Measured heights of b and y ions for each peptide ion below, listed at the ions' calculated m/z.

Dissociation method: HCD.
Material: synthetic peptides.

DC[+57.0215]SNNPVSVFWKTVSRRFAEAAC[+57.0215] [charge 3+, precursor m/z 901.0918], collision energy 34
BEGIN PEAKS
179.048/144 y_1
250.086/22 y_2
276.065/211 b_2
363.097/33 b_3
477.140/33 b_4
583.790/11 y_10(2+)
591.183/44 b_5
634.314/22 y_11(2+)
698.362/11 y_12(2+)
791.401/33 y_13(2+)
864.936/100 y_14(2+)
914.470/67 y_15(2+)
957.986/289 y_16(2+)
1007.520/89 y_17(2+)
1056.046/999 y_18(2+)
1113.068/244 y_19(2+)
1170.089/133 y_20(2+)
1213.605/233 y_21(2+)
END PEAKS

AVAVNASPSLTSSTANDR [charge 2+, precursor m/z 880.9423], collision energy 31
BEGIN PEAKS
171.113/180 b_2
175.119/70 y_1
242.150/420 b_3
290.146/10 y_2
341.218/80 b_4
404.189/20 y_3
455.261/40 b_5
475.226/20 y_4
526.298/70 b_6
574.781/80 y_11(2+)
576.274/30 y_5
613.330/60 b_7
618.297/30 y_12(2+)
663.306/50 y_6
750.338/90 y_7
851.385/160 y_8
964.469/50 y_9
1051.501/60 y_10
1148.554/999 y_11
1235.586/460 y_12
1306.623/180 y_13
1420.666/260 y_14
1519.735/20 y_15
END PEAKS

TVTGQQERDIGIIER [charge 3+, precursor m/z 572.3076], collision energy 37
BEGIN PEAKS
175.119/180 y_1
201.123/150 b_2
304.162/30 y_2
417.246/40 y_3
486.285/50 y_8(2+)
530.330/10 y_4
550.807/10 y_9(2+)
587.351/80 y_5
614.836/40 y_10(2+)
678.865/30 y_11(2+)
700.435/120 y_6
707.376/240 y_12(2+)
757.900/999 y_13(2+)
807.434/50 y_14(2+)
END PEAKS

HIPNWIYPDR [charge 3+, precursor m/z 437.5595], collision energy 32
BEGIN PEAKS
175.119/380 y_1
194.103/50 y_3(2+)
251.150/440 b_2
275.635/30 y_4(2+)
290.146/50 y_2
387.199/529 y_3
462.246/200 b_4
511.266/30 b_8(2+)
550.262/999 y_4
648.325/330 b_5
663.346/150 y_5
761.409/40 b_6
END PEAKS

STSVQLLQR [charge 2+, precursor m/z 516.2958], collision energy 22
BEGIN PEAKS
175.119/170 y_1
189.087/460 b_2
276.119/90 b_3
303.178/250 y_2
329.206/80 y_5(2+)
375.187/120 b_4
378.740/50 y_6(2+)
416.262/360 y_3
422.256/270 y_7(2+)
472.780/90 y_8(2+)
503.246/90 b_5
529.346/440 y_4
616.330/90 b_6
657.404/999 y_5
729.414/50 b_7
756.473/290 y_6
843.505/939 y_7
857.473/40 b_8
END PEAKS

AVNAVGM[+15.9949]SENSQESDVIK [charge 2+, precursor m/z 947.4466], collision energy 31
BEGIN PEAKS
147.113/110 y_1
171.113/150 b_2
260.197/140 y_2
285.156/939 b_3
356.193/999 b_4
359.265/80 y_3
455.261/100 b_5
474.292/80 y_4
512.283/30 b_6
561.324/210 y_5
659.318/30 b_7
690.367/120 y_6
691.809/20 y_12(2+)
720.320/30 y_13(2+)
769.854/30 y_14(2+)
805.372/20 y_15(2+)
818.425/50 y_7
905.457/150 y_8
1019.500/210 y_9
1148.543/130 y_10
1235.575/330 y_11
1382.610/100 y_12
1439.632/679 y_13
1538.700/140 y_14
1609.737/40 y_15
1723.780/20 y_16
END PEAKS

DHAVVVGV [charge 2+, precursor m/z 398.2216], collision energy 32
BEGIN PEAKS
118.086/759 y_1
175.108/769 y_2
253.093/290 b_2
274.176/50 y_3
324.130/999 b_3
423.199/999 b_4
522.267/699 b_5
621.336/50 b_6
END PEAKS

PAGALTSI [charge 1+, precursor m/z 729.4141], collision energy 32
BEGIN PEAKS
169.097/90 b_2
219.134/50 y_2
226.119/330 b_3
297.156/999 b_4
320.182/60 y_3
410.240/400 b_5
433.266/20 y_4
511.287/140 b_6
561.324/20 y_6
598.320/70 b_7
END PEAKS

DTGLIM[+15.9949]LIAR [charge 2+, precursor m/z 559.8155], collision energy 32
BEGIN PEAKS
175.119/160 y_1
217.082/240 b_2
246.156/310 y_2
274.103/410 b_3
310.183/20 y_5(2+)
359.240/210 y_3
366.725/230 y_6(2+)
387.187/300 b_4
423.267/30 y_7(2+)
451.778/30 y_8(2+)
472.324/360 y_4
500.271/50 b_5
502.302/20 y_9(2+)
619.360/899 y_5
647.307/40 b_6
732.444/999 y_6
760.391/30 b_7
845.528/130 y_7
902.549/470 y_8
END PEAKS